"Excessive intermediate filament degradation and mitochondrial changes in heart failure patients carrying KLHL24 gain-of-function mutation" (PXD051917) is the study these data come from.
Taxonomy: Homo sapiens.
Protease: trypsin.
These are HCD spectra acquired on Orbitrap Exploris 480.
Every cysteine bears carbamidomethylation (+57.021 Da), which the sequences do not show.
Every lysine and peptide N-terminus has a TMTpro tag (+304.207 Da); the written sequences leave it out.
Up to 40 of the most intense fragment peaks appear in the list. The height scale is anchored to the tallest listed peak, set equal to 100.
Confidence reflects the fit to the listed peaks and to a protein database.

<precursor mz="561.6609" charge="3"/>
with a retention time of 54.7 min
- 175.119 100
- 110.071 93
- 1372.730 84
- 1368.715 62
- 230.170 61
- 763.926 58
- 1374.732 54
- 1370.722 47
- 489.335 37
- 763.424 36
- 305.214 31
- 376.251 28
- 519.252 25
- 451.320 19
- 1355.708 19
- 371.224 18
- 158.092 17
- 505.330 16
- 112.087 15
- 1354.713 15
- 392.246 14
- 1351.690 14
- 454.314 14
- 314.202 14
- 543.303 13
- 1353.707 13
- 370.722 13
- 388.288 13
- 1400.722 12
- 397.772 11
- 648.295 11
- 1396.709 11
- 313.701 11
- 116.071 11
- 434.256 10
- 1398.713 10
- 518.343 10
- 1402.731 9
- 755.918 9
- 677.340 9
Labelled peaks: 175.119 (y1 +R), 519.252 (y4 +TQD), 648.295 (y5 +E), 397.772 (b2 2+ +GK), 454.314 (b3 2+ +L), 518.343 (b4 2+ +Q), 158.092 (y1-NH3), 112.087 (Imm-R-NH3), 305.214 (tag ion)
Proposed sequence: GKLQETQDR (99%)
Modifications: only the fixed ones
Theoretical neutral mass: 1681.9608 Da
Error: +0.0 ppm
Explained intensity: 22%
Bond coverage: 5 of 8
Protein's organism: Homo sapiens
Order taken from the database: G1-K2, T6-D8